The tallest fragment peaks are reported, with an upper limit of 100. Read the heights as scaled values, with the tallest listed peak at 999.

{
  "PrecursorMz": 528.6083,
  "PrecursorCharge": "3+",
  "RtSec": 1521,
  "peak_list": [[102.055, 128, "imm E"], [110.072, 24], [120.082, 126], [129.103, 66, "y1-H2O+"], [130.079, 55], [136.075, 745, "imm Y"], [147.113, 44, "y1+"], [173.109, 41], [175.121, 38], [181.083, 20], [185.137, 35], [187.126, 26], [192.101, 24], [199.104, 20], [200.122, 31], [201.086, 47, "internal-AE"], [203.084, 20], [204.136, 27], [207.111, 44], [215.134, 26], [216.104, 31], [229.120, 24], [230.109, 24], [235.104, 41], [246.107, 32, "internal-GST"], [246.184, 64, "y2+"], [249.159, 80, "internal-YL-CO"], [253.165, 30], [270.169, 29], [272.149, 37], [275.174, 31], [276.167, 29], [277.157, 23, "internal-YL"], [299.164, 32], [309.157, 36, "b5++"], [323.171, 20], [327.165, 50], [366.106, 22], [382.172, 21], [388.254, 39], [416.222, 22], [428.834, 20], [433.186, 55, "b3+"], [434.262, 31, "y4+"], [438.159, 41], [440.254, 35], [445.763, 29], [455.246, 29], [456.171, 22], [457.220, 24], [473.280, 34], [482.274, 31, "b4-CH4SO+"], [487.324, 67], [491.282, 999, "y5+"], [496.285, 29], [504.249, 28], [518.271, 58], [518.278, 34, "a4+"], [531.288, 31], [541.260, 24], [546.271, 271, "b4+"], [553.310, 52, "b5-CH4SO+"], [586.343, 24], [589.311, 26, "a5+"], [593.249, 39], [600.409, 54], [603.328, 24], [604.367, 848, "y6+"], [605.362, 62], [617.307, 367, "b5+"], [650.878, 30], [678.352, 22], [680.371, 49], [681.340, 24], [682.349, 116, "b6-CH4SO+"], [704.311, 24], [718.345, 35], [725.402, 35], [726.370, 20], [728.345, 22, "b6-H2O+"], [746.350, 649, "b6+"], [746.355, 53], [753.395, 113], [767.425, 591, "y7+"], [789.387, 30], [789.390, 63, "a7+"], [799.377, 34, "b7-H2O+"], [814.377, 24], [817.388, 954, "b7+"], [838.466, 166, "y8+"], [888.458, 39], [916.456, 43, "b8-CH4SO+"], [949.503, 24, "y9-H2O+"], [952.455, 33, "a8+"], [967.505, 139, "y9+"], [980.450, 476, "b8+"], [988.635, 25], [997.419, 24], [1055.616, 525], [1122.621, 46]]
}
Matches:
#1 M[+15.9949]REIAEAYLGSTVK: 99%
PTMs: oxidation on M1 | Elemental formula: C68H114N18O23S | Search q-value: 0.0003 | Organism: Cucumis melo | Observed mass: 1582.803 Da

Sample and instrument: The sample under study is from Cucumis melo var. momordica. Cleaved with trypsin. The measurements were made on TripleTOF 5600.